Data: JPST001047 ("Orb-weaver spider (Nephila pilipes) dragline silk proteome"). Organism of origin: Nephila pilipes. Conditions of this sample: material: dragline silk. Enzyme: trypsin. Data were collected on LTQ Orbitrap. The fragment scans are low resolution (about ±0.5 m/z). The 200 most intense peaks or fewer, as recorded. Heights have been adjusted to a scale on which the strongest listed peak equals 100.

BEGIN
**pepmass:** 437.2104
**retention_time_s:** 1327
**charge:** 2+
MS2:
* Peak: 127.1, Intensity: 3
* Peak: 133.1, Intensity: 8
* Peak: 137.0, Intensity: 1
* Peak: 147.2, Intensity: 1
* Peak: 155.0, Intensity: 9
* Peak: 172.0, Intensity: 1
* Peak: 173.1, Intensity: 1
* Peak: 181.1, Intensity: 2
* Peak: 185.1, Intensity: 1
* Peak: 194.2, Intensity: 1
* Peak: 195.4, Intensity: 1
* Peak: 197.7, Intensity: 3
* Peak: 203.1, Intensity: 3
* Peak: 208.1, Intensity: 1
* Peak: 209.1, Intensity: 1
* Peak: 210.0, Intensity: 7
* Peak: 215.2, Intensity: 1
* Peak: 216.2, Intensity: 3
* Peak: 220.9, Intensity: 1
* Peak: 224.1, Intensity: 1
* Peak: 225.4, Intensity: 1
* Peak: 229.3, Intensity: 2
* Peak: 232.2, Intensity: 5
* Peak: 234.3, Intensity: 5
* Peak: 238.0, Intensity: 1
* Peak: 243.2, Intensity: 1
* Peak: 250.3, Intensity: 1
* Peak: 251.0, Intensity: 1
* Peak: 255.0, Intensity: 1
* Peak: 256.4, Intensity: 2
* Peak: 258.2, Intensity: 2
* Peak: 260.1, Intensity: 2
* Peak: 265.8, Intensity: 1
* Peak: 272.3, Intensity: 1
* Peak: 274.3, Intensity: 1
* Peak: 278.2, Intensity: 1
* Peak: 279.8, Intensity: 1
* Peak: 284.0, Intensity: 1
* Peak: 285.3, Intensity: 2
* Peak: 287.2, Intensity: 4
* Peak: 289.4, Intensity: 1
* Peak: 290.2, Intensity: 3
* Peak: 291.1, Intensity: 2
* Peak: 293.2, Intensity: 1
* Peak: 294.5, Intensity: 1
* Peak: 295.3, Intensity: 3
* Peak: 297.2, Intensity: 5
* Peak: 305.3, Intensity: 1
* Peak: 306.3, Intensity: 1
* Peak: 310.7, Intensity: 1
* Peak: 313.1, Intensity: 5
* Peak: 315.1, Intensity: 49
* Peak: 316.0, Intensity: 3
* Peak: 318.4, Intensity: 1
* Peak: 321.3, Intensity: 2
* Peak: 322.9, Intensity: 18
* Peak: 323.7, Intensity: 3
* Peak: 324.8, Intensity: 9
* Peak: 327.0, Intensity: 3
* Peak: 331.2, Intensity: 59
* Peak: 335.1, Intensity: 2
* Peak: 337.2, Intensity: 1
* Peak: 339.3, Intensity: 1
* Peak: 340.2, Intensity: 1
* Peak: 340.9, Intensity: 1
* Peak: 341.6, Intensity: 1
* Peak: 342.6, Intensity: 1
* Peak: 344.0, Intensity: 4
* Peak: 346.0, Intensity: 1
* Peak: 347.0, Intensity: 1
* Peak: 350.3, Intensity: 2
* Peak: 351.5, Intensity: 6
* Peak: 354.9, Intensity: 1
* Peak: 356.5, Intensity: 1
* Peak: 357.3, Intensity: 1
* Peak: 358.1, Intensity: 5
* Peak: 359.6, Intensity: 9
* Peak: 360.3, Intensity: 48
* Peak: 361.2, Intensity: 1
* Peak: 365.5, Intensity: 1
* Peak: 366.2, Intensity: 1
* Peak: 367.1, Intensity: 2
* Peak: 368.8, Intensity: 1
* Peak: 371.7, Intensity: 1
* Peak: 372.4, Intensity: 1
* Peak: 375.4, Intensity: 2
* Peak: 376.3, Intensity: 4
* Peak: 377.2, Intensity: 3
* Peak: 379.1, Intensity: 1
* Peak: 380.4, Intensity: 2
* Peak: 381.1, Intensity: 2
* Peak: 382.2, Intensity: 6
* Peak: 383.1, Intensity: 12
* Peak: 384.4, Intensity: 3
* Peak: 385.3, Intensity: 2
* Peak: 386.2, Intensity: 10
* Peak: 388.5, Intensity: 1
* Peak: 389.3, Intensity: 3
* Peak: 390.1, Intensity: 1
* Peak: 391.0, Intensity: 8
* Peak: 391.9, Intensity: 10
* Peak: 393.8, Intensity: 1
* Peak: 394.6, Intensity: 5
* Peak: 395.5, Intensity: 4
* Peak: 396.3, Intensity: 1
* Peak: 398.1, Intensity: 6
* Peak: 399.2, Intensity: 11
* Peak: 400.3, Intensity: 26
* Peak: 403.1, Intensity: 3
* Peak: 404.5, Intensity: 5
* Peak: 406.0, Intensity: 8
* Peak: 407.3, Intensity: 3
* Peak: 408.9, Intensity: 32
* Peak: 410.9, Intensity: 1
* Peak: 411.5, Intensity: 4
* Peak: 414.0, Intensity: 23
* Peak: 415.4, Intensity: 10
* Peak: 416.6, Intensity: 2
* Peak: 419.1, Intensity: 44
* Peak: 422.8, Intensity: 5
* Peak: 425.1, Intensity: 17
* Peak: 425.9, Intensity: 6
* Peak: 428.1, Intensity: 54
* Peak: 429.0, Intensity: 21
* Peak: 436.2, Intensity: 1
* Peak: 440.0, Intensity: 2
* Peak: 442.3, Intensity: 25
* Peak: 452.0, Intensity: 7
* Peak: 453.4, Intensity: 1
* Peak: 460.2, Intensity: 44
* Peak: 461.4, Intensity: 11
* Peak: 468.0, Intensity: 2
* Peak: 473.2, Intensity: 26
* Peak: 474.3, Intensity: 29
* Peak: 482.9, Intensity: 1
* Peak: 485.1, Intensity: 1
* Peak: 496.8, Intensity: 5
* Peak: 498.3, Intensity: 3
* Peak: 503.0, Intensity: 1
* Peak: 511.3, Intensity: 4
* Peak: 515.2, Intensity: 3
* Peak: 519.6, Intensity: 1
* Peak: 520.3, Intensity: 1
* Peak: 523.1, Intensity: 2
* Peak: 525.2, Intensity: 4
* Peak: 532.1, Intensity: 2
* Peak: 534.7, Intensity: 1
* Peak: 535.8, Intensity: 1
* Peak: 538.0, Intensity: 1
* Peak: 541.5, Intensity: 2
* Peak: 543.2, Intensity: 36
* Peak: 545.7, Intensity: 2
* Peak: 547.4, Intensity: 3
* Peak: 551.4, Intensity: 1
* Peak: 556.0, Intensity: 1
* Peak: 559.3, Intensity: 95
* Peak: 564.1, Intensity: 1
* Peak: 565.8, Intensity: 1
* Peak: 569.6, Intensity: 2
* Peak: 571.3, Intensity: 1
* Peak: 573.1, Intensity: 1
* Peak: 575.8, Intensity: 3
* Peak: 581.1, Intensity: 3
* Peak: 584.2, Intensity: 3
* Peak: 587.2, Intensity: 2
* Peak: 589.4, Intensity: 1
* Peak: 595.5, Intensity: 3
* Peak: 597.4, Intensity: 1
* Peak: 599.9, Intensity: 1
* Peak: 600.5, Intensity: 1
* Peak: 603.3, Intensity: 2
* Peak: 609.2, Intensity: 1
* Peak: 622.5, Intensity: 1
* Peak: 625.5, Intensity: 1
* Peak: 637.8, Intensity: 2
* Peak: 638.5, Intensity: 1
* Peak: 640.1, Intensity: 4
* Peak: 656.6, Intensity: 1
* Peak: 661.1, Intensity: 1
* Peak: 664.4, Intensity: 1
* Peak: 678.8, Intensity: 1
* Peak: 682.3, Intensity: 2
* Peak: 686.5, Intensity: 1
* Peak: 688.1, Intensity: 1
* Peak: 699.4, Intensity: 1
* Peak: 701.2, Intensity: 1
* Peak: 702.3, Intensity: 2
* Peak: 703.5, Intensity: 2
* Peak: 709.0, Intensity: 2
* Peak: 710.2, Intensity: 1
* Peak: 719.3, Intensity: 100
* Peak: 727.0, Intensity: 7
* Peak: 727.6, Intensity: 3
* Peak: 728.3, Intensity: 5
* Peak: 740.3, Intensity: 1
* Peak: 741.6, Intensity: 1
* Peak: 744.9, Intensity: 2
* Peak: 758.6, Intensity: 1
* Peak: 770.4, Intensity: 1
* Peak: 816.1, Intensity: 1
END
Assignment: GPC[Carbamidomethyl]VEPSK
Reliability: 99%
Molecular formula: C36H60N10O13S; Calculated monoisotopic mass: 872.4062 Da; Mass error: +0.1 ppm; Share of listed intensity explained: 48%; Bond coverage: 6 of 7; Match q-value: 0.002; Taxon: Nephila pilipes
Fragment assignments:
| m/z | ion |
|---|---|
| 127.1 | a2 |
| 155.0 | b2 |
| 315.1 | b3 |
| 331.2 | y3 |
| 360.3 | y6++ |
| 408.9 | y7++ |
| 414.0 | b4 |
| 428.1 | precursor-H2O++ |
| 460.2 | y4 |
| 461.4 | y4 13C |
| 525.2 | b5-H2O |
| 543.2 | b5 |
| 559.3 | y5 |
| 640.1 | b6 |
| 719.3 | y6 |